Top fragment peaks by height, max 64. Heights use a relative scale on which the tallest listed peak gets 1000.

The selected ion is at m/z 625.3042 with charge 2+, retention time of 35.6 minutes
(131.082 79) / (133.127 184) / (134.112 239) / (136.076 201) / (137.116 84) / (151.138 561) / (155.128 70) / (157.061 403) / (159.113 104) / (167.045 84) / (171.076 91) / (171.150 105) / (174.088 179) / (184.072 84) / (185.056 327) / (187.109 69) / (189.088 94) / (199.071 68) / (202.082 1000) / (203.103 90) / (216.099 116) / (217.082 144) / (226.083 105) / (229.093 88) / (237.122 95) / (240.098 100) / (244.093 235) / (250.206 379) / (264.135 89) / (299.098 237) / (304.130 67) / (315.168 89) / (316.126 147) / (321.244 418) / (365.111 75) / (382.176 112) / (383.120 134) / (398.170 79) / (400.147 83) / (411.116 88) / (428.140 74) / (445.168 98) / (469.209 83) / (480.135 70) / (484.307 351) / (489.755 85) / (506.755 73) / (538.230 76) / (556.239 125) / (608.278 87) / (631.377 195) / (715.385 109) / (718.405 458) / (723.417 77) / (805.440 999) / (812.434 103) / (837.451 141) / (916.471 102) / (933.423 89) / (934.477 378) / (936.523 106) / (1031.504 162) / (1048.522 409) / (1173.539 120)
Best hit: SNNESSFYAVK(+4.03)
Estimated confidence: 0.99
Runners-up: n/a
Molecular formula: C54H76[2H]4N14O20
Precursor mass error: +1.1 ppm
Protein: Pre-mRNA-processing factor 39 (PRPF39, Q86UA1)
Protein's organism: Homo sapiens
Residues whose order the peaks leave open: S1-N2
Annotation: y1 151.138 | y2 250.206 | y3 321.244 | y4 484.307 | y5 631.377 | y6 718.405 | y7 805.440 | y8 934.477 | y9 1048.522 | b2 202.082 | b3 316.126 | b4 445.168 | y1-H2O 133.127 | y1-NH3 134.112 | y8-H2O 916.471 | y9-NH3 1031.504 | b2-H2O 184.072 | b2-NH3 185.056 | b3-NH3 299.098 | b4-NH3 428.140 | a2 174.088 | ES-CO internal 189.088 | ES-H2O internal 199.071 | NE-CO internal 216.099 | ES internal 217.082 | NE-H2O internal 226.083 | NN internal 229.093 | NE internal 244.093 | FYA internal 382.176 | SFY internal 398.170 | SFYA internal 469.209 | imm(Y) 136.076

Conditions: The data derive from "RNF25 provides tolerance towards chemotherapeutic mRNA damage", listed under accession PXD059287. Sample source (organism): Homo sapiens. Recorded for this sample: strain: HAP1; material: cells; dose: 5 µM; time: 4 hours; extract: diGly (ubiquitin remnant) peptide enrichment. Protein digestion was performed with trypsin. Spectra from Q Exactive Plus, fragmentation method HCD.